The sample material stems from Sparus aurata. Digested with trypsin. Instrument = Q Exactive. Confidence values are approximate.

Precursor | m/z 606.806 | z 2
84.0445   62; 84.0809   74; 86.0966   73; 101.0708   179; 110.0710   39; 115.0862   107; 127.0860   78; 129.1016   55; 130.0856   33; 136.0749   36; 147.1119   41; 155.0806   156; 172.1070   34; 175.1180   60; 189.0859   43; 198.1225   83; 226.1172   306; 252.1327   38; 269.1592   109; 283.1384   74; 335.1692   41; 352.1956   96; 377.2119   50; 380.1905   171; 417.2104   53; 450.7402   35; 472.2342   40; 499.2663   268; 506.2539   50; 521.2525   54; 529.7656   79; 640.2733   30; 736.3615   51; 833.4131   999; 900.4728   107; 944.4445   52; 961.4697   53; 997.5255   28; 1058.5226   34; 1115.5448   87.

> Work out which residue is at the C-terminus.
Arginine (R)

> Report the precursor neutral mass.
The neutral mass is 1211.597 Da, from (m/z − 1.00728) × 2.

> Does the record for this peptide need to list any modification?
Modifications to report: none.

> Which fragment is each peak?
- imm. E-H2O, 84.0445
- imm. Q, 101.0708
- a2, 127.0860
- b2, 155.0806
- y1, 175.1180
- int(PQ-CO), 198.1225
- int(PQ), 226.1172
- b3, 252.1327
- int(GPQ), 283.1384
- a4, 352.1956
- y3, 377.2119
- b4, 380.1905
- y7++, 417.2104
- y8-H2O++, 472.2342
- y4, 506.2539
- y9-NH3++, 521.2525
- y9++, 529.7656
- y6, 736.3615
- y7, 833.4131
- y8-NH3, 944.4445
- y8, 961.4697
- y9, 1058.5226
- y10, 1115.5448

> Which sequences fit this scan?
{"PGPQPMVETTR": 0.99}